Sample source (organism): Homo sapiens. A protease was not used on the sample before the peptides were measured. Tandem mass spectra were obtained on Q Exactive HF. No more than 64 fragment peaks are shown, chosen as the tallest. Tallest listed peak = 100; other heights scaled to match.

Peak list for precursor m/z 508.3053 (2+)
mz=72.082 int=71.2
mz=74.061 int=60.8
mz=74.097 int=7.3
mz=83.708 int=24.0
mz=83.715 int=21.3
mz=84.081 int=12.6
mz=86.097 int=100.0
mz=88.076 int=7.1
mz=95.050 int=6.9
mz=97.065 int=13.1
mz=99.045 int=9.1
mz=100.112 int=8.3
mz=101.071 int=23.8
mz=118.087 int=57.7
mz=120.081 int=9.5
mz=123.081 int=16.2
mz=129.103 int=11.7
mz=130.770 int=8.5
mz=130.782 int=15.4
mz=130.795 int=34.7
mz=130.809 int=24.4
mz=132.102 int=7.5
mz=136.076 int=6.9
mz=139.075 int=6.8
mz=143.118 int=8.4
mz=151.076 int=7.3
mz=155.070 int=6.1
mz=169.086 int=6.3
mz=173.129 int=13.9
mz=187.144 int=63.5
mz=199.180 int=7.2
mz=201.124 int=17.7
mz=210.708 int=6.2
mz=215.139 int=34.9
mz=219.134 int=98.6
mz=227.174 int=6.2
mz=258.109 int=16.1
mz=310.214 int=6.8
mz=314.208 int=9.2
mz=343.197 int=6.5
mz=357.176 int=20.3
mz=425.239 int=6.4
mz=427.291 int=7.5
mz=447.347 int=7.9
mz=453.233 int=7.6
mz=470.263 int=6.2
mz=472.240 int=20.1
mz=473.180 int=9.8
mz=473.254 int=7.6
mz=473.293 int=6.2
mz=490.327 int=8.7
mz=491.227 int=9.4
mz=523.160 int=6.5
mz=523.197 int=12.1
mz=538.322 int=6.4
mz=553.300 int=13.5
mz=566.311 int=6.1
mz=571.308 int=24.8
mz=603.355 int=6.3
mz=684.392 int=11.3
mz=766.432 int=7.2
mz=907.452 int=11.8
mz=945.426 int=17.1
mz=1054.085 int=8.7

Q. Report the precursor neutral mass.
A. Take the m/z, subtract 1.00728, multiply what remains by 2, and you get 1014.596 Da.

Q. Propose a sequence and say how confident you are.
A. TLQEVLLTV
Confidence in the match: 99%

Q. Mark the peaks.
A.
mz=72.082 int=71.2 imm V
mz=74.061 int=60.8 a1
mz=74.097 int=7.3 unknown
mz=83.708 int=24.0 unknown
mz=83.715 int=21.3 unknown
mz=84.081 int=12.6 unknown
mz=86.097 int=100.0 imm L/I
mz=88.076 int=7.1 unknown
mz=95.050 int=6.9 unknown
mz=97.065 int=13.1 unknown
mz=99.045 int=9.1 unknown
mz=100.112 int=8.3 unknown
mz=101.071 int=23.8 imm Q
mz=118.087 int=57.7 y1
mz=120.081 int=9.5 unknown
mz=123.081 int=16.2 unknown
mz=129.103 int=11.7 unknown
mz=130.770 int=8.5 unknown
mz=130.782 int=15.4 unknown
mz=130.795 int=34.7 unknown
mz=130.809 int=24.4 unknown
mz=132.102 int=7.5 unknown
mz=136.076 int=6.9 unknown
mz=139.075 int=6.8 unknown
mz=143.118 int=8.4 unknown
mz=151.076 int=7.3 unknown
mz=155.070 int=6.1 unknown
mz=169.086 int=6.3 unknown
mz=173.129 int=13.9 unknown
mz=187.144 int=63.5 a2
mz=199.180 int=7.2 internal-LL-CO
mz=201.124 int=17.7 y2-H2O
mz=210.708 int=6.2 unknown
mz=215.139 int=34.9 b2
mz=219.134 int=98.6 y2
mz=227.174 int=6.2 internal-LL
mz=258.109 int=16.1 internal-QE
mz=310.214 int=6.8 unknown
mz=314.208 int=9.2 y3-H2O
mz=343.197 int=6.5 b3
mz=357.176 int=20.3 internal-QEV
mz=425.239 int=6.4 unknown
mz=427.291 int=7.5 y4-H2O
mz=447.347 int=7.9 unknown
mz=453.233 int=7.6 unknown
mz=470.263 int=6.2 internal-LQEV
mz=472.240 int=20.1 b4
mz=473.180 int=9.8 unknown
mz=473.254 int=7.6 unknown
mz=473.293 int=6.2 unknown
mz=490.327 int=8.7 unknown
mz=491.227 int=9.4 unknown
mz=523.160 int=6.5 unknown
mz=523.197 int=12.1 unknown
mz=538.322 int=6.4 unknown
mz=553.300 int=13.5 b5-H2O
mz=566.311 int=6.1 unknown
mz=571.308 int=24.8 b5
mz=603.355 int=6.3 unknown
mz=684.392 int=11.3 b6
mz=766.432 int=7.2 unknown
mz=907.452 int=11.8 unknown
mz=945.426 int=17.1 unknown
mz=1054.085 int=8.7 unknown

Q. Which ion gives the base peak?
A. You are looking at imm L/I at m/z 86.097, which corresponds to the immonium ion of leucine or isoleucine.

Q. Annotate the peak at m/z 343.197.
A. The identity of the m/z 343.197 peak is b3: the first 3 residues (TLQ), charge 1+.

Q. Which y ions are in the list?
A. y1 and y2.